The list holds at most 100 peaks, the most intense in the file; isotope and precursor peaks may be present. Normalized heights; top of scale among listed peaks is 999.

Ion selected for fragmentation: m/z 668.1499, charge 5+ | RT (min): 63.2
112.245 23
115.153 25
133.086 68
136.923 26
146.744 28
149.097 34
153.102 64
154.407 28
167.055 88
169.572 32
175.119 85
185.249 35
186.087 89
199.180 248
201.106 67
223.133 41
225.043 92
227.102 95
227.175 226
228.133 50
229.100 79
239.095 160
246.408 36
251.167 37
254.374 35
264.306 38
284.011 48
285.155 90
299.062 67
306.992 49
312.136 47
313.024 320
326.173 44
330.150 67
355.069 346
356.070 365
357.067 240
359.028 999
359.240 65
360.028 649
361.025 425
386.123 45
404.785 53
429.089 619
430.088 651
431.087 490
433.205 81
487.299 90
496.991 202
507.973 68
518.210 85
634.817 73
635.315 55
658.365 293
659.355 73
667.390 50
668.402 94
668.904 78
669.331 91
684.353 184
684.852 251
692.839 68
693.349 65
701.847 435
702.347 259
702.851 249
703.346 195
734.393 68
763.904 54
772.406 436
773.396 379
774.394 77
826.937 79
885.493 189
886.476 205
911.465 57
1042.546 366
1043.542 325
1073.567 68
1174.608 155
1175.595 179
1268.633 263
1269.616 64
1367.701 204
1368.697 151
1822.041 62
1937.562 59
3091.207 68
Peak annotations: y1 at 175.119, y3 at 359.240, y4 at 487.299, y6 at 658.365, y7 at 772.406, y8 at 885.493, y10 at 1073.567, y11 at 1174.608, y13(2+) at 701.847, b2 at 227.175, b9 at 1042.546, b11 at 1268.633, b11(2+) at 634.817, b12 at 1367.701, b12(2+) at 684.353, y13-H2O(2+) at 692.839, a2 at 199.180, VGQ internal at 285.155, PMT-H2O internal at 312.136, PEV internal at 326.173, PMT internal at 330.150, PMTGM internal at 518.210, b11(2+)+i at 635.315, b12(2+)+i at 684.852, y13(2+)+i at 702.347, y13(2+)+2i at 702.851, b9+i at 1043.542, b12+i at 1368.697
Potential peptides:
1. LLEYMAHIAPEVVGQVAIPMTGMINGNQAIR, probability 0.90
Formula: C147H242N40O42S3
Calculated mass: 3335.7192 Da
Precursor mass error: -1.8 ppm
Intensity explained: 36%
Bonds covered: 13 of 30
Stretches of unproven order: E3-A9, P10-E11, V13-I18, P19-M20, G22-M23, G26-N27, A29-I30

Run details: organism=Homo sapiens. Enzyme: trypsin. Acquired with HCD fragmentation.